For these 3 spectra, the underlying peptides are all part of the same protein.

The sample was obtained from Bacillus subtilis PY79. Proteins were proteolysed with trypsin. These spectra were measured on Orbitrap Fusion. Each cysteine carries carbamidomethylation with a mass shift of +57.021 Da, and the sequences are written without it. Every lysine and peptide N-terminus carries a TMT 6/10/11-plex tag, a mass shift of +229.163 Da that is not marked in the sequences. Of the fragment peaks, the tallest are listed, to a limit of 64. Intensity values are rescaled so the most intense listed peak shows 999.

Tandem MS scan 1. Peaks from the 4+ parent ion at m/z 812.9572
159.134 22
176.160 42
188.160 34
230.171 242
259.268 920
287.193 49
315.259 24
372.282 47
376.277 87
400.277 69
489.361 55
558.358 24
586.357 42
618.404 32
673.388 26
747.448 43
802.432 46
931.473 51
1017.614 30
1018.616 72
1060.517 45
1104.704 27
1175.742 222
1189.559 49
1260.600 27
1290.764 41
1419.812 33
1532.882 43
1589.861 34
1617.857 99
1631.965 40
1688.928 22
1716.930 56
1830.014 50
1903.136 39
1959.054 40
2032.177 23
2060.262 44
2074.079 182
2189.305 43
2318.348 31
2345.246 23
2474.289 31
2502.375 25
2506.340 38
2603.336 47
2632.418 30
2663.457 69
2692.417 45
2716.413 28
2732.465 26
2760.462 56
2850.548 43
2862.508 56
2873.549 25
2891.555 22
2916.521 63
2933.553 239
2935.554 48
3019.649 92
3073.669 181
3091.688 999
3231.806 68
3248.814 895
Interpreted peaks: 230.171 is intact tag | 287.193 is b(1) | 372.282 is a(2) | 376.277 is y(1) | 400.277 is b(2) | 489.361 is y(2) | 558.358 is a(3) | 586.357 is b(3) | 618.404 is y(3) | 673.388 is b(4) | 747.448 is y(4) | 802.432 is b(5) | 931.473 is b(6) | 1060.517 is b(7) | 1104.704 is y(5) | 1175.742 is y(6) | 1189.559 is b(8) | 1260.600 is b(9) | 1290.764 is y(7) | 1419.812 is y(8) | 1589.861 is a(10) | 1617.857 is b(10) | 1631.965 is y(10) | 1688.928 is a(11) | 1716.930 is b(11) | 1830.014 is b(12) | 1959.054 is b(13) | 2060.262 is y(12) | 2074.079 is b(14) | 2189.305 is y(13) | 2318.348 is y(14) | 2502.375 is b(16) | 2663.457 is y(17) | 2732.465 is a(18) | 2760.462 is b(18) | 2873.549 is b(19) | 3248.814 is precursor
Putative peptide: GLWSEEEEAKVIEDAKEEIK
Conf.: 99%
Also possible: none in contention

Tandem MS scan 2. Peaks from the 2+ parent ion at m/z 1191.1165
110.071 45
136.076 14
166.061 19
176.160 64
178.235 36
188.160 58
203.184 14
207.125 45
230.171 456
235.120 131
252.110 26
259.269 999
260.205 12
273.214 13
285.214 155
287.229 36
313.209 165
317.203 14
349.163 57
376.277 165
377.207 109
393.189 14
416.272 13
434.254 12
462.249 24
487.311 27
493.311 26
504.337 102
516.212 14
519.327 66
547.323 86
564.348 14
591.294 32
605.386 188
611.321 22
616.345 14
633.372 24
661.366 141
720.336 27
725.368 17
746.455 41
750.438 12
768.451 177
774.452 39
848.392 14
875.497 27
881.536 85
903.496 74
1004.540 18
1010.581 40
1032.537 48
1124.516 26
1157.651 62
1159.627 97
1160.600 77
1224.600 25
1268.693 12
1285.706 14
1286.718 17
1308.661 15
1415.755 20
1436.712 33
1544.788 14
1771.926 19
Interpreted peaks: 110.071 is imm. H | 136.076 is imm. Y | 230.171 is intact tag | 349.163 is internal PHN | 376.277 is y(1) | 377.207 is b(1) | 462.249 is internal PHNL | 487.311 is y(2)-NH3 | 504.337 is y(2) | 547.323 is b(3)-CH4SO | 591.294 is internal PHNLE | 605.386 is y(3) | 611.321 is b(3) | 661.366 is b(4)-CH4SO | 720.336 is internal PHNLEE | 725.368 is b(4) | 750.438 is y(4)-H2O | 768.451 is y(4) | 774.452 is b(5)-CH4SO | 881.536 is y(5) | 903.496 is b(6)-CH4SO | 1010.581 is y(6) | 1032.537 is b(7)-CH4SO | 1157.651 is y(7) | 1160.600 is b(8)-CH4SO | 1224.600 is b(8) | 1268.693 is y(8)-NH3 | 1285.706 is y(8) | 1286.718 is y(8) 13C | 1436.712 is b(10)-CH4SO
Putative peptide: M(+15.99)PHNLEEQFEIYTQK
Conf.: 99%
Also possible: none in contention

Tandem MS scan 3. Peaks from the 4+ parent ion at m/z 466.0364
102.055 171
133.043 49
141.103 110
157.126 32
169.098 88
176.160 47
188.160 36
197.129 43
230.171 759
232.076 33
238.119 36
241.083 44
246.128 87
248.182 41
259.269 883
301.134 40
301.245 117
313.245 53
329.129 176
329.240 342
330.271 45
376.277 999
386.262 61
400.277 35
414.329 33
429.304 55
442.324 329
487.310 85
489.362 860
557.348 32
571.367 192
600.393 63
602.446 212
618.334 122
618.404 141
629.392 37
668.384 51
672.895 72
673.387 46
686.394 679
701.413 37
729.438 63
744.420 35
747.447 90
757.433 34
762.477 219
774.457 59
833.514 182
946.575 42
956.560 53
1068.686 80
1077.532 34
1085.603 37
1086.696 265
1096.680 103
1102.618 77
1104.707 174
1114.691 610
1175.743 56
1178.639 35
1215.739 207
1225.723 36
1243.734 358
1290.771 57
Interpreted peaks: 102.055 is imm. E | 230.171 is intact tag | 301.245 is a(1) | 329.240 is b(1) | 376.277 is y(1) | 414.329 is a(2) | 429.304 is internal AK | 442.324 is b(2) | 487.310 is internal KE | 489.362 is y(2) | 571.367 is b(3) | 600.393 is y(3)-H2O | 618.404 is y(3) | 668.384 is b(4)-H2O | 686.394 is b(4) | 729.438 is y(4)-H2O | 747.447 is y(4) | 757.433 is b(5) | 1086.696 is y(5)-H2O | 1096.680 is b(6)-H2O | 1104.707 is y(5) | 1114.691 is b(6) | 1175.743 is y(6) | 1215.739 is a(7) | 1225.723 is b(7)-H2O | 1243.734 is b(7) | 1290.771 is y(7)
Putative peptide: VIEDAKEEIK
Conf.: 99%
Also possible: none in contention

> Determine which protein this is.
Pyruvate dehydrogenase E1 component subunit alpha (pdhA, P21881).

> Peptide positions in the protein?
GLWSEEEEAKVIEDAKEEIK (310-329), VIEDAKEEIK (320-329), MPHNLEEQFEIYTQK (354-368).

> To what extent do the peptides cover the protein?
In residues: 35 of 371, or 9%.